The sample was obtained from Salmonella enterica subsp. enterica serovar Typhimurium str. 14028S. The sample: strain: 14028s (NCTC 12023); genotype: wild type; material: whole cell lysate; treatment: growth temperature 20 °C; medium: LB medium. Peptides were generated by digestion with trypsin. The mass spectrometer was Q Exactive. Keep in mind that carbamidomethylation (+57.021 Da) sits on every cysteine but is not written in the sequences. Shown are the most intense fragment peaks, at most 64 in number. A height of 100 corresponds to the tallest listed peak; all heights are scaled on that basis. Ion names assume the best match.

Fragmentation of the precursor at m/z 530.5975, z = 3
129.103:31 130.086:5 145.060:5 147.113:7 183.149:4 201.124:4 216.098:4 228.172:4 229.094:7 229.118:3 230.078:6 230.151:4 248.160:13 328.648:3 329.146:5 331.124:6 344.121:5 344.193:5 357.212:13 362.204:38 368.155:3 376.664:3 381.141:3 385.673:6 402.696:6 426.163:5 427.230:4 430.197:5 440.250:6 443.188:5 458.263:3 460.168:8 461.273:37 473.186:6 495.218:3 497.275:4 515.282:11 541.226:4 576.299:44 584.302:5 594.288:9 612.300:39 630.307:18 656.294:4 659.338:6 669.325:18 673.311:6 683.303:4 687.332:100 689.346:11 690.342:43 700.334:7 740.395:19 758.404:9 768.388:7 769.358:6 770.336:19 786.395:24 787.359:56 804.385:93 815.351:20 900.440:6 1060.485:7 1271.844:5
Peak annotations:
- y1 +K, 147.113
- y2 +T, 248.160
- y3 +N, 362.204
- y4 +V, 461.273
- y5 +D, 576.299
- y6 +N, 690.342
- y7 +N, 804.385
- y7^2+, 402.696
- b2 +KV, 228.172
- b3 +E, 357.212
- b4 +T, 458.263
- b5 +G, 515.282
- b6 +N(+0.98), 630.307
- b7 +G, 687.332
- b8 +V, 786.395
- b9 +N, 900.440
- y1-18, 129.103
- y1-17, 130.086
- y2-18, 230.151
- y3-18, 344.193
- y6-17, 673.311
- y7-17, 787.359
- b4-18, 440.250
- b5-18, 497.275
- b6-18, 612.300
- b7-18, 669.325
- b8-18, 768.388
- a7, 659.338
- a8, 758.404
- int VE-28, 201.124
- int NT, 216.098
- int NN, 229.094
- int VE, 229.118
- int ND, 230.078
- int NDV, 329.146
- int TGN(+0.98)G, 331.124
- int NND, 344.121
- int DVNT, 430.197
- int VNND, 443.188
Candidate: KVETGN(+0.98)GVNNDVNTK
Certainty: 0.99
Molecular formula: C64H108N20O27
Calculated mass: 1588.7693 Da
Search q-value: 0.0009
Measured neutral mass: 1588.771 Da